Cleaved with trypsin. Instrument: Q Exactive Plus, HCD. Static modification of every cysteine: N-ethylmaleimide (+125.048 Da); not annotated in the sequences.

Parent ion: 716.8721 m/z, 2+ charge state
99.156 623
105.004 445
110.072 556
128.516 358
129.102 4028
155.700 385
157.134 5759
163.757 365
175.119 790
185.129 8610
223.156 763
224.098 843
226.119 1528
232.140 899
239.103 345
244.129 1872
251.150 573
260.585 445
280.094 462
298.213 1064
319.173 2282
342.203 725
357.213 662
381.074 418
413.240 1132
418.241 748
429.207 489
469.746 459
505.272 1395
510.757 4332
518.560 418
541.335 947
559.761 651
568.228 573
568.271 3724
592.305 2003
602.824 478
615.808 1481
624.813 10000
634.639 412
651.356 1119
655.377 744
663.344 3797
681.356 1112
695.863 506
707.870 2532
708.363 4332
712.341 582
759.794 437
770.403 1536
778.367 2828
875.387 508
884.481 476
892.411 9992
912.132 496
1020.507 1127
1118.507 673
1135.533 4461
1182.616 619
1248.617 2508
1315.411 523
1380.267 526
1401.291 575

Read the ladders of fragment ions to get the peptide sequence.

With m/z 716.8721 and charge 2+, the precursor has a neutral mass of 1431.730 Da.

y ions, from the C-terminus, starting at water plus a proton (19.018):
y1 175.119: +156.101 = R
y2 232.140: +57.021 = G
y3 319.173: +87.033 = S
y4 418.241: +99.068 = V
y5 505.272: +87.031 = S
y6 592.305: +87.033 = S
y7 663.344: +71.039 = A
y8 778.367: +115.023 = D
y9 892.411: +114.044 = N
y10 1020.507: +128.096 = K
y11 1135.533: +115.026 = D
y12 1248.617: +113.084 = L/I
Gap between the last y ion and the whole peptide (MH+): 184.12 = a gap consistent with A + L/I

b ions read from the N-terminal end; the starting point is a proton (1.007):
b2 185.129: +184.122 = a gap consistent with A + L/I
b3 298.213: +113.084 = L/I
b4 413.240: +115.027 = D
b5 541.335: +128.095 = K
b6 655.377: +114.042 = N
b7 770.403: +115.026 = D

These steps get as far as {184.122}LDKNDASSVSGR, leaving the gaps open. Mass does not tell L from I, so L stands for either.

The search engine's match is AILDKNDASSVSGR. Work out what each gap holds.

AI weighs 184.121, for the gap of 184.122.
Whole peptide: calculated 1431.732 Da, measured 1431.730.

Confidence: firm
Annotated peaks: 175.119 = y1 | 232.140 = y2 | 319.173 = y3 | 418.241 = y4 | 505.272 = y5 | 592.305 = y6 | 663.344 = y7 | 778.367 = y8 | 892.411 = y9 | 1020.507 = y10 | 510.757 = y10^2+ | 1135.533 = y11 | 568.271 = y11^2+ | 1248.617 = y12 | 624.813 = y12^2+ | 681.356 = y13^2+ | 185.129 = b2 | 298.213 = b3 | 413.240 = b4 | 541.335 = b5 | 655.377 = b6 | 770.403 = b7 | 875.387 = y9-NH3 | 1118.507 = y11-NH3 | 559.761 = y11-NH3^2+ | 615.808 = y12-H2O^2+ | 157.134 = a2 | 707.870 = parent-H2O^2+ | 708.363 = parent-NH3^2+ | 244.129 = int DK | 342.203 = int ILD | 357.213 = int LDK | 429.207 = int KNDA